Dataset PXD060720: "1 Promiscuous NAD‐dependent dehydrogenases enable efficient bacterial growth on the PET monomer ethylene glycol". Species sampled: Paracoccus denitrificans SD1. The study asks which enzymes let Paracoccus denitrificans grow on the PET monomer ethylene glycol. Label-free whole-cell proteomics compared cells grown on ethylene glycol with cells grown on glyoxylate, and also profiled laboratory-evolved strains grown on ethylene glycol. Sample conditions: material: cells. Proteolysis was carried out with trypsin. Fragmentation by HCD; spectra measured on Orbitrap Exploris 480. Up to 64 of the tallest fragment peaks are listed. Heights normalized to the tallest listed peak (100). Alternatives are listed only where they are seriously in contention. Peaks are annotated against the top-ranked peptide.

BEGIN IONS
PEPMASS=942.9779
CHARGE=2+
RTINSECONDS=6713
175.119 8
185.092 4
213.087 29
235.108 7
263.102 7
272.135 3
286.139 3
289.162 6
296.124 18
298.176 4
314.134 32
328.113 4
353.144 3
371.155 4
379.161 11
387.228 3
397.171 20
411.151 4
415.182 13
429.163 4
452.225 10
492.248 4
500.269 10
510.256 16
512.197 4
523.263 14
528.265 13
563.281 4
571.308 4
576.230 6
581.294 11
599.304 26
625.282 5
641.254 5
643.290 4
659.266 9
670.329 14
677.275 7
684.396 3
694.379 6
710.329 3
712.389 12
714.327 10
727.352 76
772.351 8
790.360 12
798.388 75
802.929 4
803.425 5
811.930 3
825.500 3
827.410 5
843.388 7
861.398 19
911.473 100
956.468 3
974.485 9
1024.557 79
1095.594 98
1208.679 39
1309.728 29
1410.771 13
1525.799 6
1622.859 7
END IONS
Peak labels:
y1 175.119
y2 289.162
y3 452.225
y4 523.263
y5 670.329
y6 727.352
y7 798.388
y8 911.473
y9 1024.557
y10 1095.594
y11 1208.679
y12 1309.728
y13 1410.771
y14 1525.799
y15 1622.859
y15²⁺ 811.930
b2 263.102
b5 576.230
b6 677.275
b7 790.360
b8 861.398
b9 974.485
y2-NH3 272.135
y6-NH3 710.329
y15-H2O²⁺ 802.929
b6-H2O 659.266
b7-H2O 772.351
b8-H2O 843.388
b9-H2O 956.468
a2 235.108
int(DP-CO) 185.092
int(DP) 213.087
int(PDT-H2O) 296.124
int(PDT) 314.134
int(DPD) 328.113
int(PDTT) 415.182
int(DPDT) 429.163
int(PDTTL) 528.265
int(PDTTLA) 599.304
y15-H2O²⁺ isotope 803.425
Peptide candidates: {"FDPDTTLAILAGFAYNR": "99%"}
Elemental formula: C87H129N21O26
Theoretical neutral mass: 1883.9418 Da
Bonds covered: 15 of 16
Protein match: Cobaltochelatase subunit CobS (Pden_2189, A1B437)
Residues: 45-61
Measured neutral mass: 1883.941 Da
Order not shown by the fragments: F1-D2